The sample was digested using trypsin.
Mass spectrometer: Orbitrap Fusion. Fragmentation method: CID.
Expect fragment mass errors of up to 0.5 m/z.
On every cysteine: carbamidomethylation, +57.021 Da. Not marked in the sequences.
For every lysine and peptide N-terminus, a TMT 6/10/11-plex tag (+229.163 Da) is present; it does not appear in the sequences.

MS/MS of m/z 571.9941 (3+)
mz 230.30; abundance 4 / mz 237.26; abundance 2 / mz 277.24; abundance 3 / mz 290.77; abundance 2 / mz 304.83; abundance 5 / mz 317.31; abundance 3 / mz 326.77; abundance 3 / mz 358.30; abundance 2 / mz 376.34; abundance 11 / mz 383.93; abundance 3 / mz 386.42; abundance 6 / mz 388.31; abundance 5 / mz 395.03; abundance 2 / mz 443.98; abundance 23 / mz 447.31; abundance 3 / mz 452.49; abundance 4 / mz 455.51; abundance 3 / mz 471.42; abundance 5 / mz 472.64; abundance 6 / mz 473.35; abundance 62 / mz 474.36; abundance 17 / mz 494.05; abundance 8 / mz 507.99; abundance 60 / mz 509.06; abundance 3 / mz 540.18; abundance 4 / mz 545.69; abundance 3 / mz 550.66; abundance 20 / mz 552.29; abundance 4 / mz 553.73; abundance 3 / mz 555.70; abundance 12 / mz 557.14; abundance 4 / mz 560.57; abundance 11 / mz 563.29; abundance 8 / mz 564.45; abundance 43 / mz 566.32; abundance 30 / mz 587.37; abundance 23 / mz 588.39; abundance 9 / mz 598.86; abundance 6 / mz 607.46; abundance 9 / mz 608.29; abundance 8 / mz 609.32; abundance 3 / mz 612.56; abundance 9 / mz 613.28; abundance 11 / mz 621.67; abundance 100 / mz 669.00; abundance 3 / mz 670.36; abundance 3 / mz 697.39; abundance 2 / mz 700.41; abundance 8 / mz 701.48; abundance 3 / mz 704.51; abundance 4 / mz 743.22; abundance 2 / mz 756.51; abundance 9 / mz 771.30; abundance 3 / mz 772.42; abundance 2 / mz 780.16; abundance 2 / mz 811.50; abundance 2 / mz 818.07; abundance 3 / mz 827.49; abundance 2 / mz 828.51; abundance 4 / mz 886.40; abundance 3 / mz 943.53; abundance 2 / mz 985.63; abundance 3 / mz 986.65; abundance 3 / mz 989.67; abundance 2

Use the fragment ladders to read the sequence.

Since the precursor at m/z 571.9941 has charge 3+, its neutral mass is 1712.960 Da.

Starting from water plus a proton (19.018), the y series reads from the C-terminus:
y1 376.34: +357.32 = K(+229.16)
y2 473.35: +97.01 = P
y3 587.37: +114.02 = N
y4 700.41: +113.04 = L/I
y5 828.51: +128.10 = Q
y6 943.53: +115.02 = D
Between the last y ion and the whole peptide (MH+): 770.44 = an open gap

b-ion series, N-terminus onward, starting at 1.007 (a proton):
b2 471.42: +470.41 = possibly L/I + Q, after taking off the terminal +229.16
b4 771.30: +299.88 = possibly H + Y, or N + W
b5 886.40: +115.10 = D

Partial sequence: (470.41 Da)(299.88 Da)DQLNPK. Read L as L or I.

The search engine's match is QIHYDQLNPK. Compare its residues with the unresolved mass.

470.41: (+229.16)-QI, 470.306 by calculation
299.88: HY, 300.122 by calculation
Total: 1712.962 Da calculated, 1712.960 Da from the precursor.

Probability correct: 99%
Explained peaks:
ion	m/z
y1	376.34
y2	473.35
y3	587.37
y4	700.41
y5	828.51
y6	943.53
b2	471.42
b4	771.30
b5	886.40
b5++	443.98
b6++	507.99
b7++	564.45
b8++	621.67
b8-H2O++	612.56
b7-H2O++ or b7-NH3++	555.70
precursor-H2O+++	566.32
y2 isotope	474.36
y3 isotope	588.39
y4 isotope	701.48